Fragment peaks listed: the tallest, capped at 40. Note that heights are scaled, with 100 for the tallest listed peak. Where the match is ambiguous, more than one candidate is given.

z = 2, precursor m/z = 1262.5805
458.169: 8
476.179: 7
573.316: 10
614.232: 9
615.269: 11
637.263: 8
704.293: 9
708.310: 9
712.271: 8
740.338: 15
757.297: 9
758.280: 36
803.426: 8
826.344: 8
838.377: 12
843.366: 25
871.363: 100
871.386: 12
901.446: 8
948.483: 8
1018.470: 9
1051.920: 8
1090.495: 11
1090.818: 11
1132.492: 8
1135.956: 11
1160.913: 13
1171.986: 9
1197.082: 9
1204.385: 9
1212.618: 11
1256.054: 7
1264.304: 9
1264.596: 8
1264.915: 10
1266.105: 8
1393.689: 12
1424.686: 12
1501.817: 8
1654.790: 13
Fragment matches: {"740.34": "y5", "871.39": "y6"}
Likeliest peptide: TLEYNQYEVRNAATMMWFEK
Confidence: 0.25
Other possibilities: GGMDYAYIPPPGLQPEPGYGYAPN - 0.20; something else - 0.55

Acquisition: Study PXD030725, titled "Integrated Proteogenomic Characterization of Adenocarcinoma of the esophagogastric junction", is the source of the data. organism=Homo sapiens. The sample: material: esophagogastric junction tissue. The digest was prepared with trypsin. Spectra were acquired on autoflex.